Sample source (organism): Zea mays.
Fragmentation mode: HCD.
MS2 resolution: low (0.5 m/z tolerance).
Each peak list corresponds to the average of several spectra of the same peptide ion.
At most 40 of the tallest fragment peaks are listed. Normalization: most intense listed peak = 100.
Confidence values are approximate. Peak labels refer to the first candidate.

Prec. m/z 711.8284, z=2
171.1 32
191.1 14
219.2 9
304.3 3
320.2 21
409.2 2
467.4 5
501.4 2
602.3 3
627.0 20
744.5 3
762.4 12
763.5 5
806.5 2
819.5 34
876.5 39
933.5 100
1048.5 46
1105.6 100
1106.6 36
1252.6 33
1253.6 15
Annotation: y6 762.4, y7 +G 819.5, y8 +G 876.5, y9 +G 933.5, y9^2+ 467.4, y10 +D 1048.5, y11 +G 1105.6, y12 +F 1252.6, y12^2+ 627.0, b2 +VA 171.1, y6-H2O 744.5, y6 iso1 763.5, y11 iso1 1106.6, y12 iso1 1253.6
Top candidate: VAFGDGGGEEESIR
P(correct): 0.99
Runners-up: none in contention